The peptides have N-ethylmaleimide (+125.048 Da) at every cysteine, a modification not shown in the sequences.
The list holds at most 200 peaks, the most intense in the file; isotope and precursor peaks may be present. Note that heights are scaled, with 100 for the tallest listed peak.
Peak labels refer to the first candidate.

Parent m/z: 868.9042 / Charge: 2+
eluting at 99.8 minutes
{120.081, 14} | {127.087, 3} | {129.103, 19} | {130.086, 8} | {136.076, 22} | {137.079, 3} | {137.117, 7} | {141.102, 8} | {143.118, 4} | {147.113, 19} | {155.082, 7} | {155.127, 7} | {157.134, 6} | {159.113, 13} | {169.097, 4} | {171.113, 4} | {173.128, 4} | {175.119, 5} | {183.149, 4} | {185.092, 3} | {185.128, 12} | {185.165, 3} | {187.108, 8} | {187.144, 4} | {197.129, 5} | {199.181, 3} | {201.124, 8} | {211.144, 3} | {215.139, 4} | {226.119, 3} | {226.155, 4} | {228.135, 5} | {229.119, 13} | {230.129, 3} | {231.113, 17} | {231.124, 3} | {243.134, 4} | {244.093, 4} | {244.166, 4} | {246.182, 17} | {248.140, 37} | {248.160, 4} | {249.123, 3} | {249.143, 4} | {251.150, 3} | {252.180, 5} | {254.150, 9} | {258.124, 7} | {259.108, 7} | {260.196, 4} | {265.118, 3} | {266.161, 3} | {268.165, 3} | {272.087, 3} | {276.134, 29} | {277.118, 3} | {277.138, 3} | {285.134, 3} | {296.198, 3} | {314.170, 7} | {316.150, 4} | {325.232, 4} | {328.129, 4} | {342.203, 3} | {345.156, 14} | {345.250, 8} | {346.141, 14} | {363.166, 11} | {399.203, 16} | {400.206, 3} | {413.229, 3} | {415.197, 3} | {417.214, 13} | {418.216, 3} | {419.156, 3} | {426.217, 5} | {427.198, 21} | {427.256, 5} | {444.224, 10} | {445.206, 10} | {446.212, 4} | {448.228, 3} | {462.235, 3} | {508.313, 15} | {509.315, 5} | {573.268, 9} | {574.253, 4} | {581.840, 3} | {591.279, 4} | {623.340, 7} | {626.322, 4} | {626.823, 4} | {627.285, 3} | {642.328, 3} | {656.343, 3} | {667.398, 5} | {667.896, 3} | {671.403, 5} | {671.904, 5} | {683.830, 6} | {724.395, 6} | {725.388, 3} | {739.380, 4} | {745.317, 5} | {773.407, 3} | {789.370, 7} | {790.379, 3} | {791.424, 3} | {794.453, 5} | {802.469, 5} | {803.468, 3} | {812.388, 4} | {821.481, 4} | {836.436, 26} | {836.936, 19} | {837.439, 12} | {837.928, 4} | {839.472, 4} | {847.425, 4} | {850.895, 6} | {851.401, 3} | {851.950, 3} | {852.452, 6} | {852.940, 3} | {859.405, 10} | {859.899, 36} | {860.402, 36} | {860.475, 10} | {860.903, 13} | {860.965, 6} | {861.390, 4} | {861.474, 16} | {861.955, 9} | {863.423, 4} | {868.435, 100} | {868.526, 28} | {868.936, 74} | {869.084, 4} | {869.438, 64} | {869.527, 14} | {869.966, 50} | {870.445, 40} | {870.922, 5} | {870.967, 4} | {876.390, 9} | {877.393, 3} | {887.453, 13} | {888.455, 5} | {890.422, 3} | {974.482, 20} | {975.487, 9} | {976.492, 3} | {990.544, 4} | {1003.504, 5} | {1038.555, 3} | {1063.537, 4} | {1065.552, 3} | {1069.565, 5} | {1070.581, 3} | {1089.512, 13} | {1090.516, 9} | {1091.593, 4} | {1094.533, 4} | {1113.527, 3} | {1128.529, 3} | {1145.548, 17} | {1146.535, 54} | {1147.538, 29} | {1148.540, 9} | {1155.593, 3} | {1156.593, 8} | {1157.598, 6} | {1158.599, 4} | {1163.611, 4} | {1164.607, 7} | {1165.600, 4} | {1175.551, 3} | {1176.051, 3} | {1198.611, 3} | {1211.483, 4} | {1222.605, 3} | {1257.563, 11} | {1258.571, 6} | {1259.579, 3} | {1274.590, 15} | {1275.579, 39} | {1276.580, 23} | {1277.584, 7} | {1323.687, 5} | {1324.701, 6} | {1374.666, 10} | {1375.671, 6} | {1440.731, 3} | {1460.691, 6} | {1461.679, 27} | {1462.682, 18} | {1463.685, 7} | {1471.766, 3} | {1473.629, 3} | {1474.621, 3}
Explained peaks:
147.113,y1 +K
246.182,y2 +V
345.250,y3 +V
508.313,y4 +Y
623.340,y5 +D
724.395,y6 +T
887.453,y7 +Y
974.482,y8 +S
1089.512,y9 +N[Deamidated]
1146.535,y10 +G
1275.579,y11 +E
1461.679,y13 +SV
276.134,b2 +QF
363.166,b3 +S
462.235,b4 +V
591.279,b5 +E
129.103,y1-H2O
130.086,y1-NH3
1128.529,y10-H2O
1257.563,y11-H2O
258.124,b2-H2O
259.108,b2-NH3
345.156,b3-H2O
346.141,b3-NH3
445.206,b4-NH3
573.268,b5-H2O
574.253,b5-NH3
745.317,b7-H2O
1211.483,b11-H2O
1473.629,b13-H2O
248.140,a2
859.899,precursor-H2O²⁺
159.113,internal-SV-CO
169.097,internal-SV-H2O
187.108,internal-SV
201.124,internal-VE-CO
229.119,internal-VE
265.118,internal-YT
316.150,internal-SVE
120.081,Imm-F
136.076,Imm-Y
137.079,Imm-Y+i
249.143,a2+i
277.138,b2+i
446.212,b4-NH3+i
509.315,y4+i
860.402,precursor-H2O²⁺+i
860.903,precursor-H2O²⁺+2i
888.455,y7+i
975.487,y8+i
976.492,y8+2i
1090.516,y9+i
1147.538,y10+i
1148.540,y10+2i
1258.571,y11-H2O+i
1259.579,y11-H2O+2i
1276.580,y11+i
1277.584,y11+2i
1462.682,y13+i
1463.685,y13+2i
1474.621,b13-H2O+i
Proposed peptide: QFSVEGN[Deamidated]SYTDYVVK (prob. 0.99)
PTMs: deamidation on N7; Cleavages seen: 13 of 14; Order taken from the database: Q1-F2

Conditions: The origin of the sample is Drosophila melanogaster. Sample conditions: strain: S2R+; material: cells; silac mix: Hakai knockdown (heavy) vs lacZ control knockdown (light), forward. The sample was digested using trypsin. Fragmentation: HCD; instrument: Q Exactive Plus.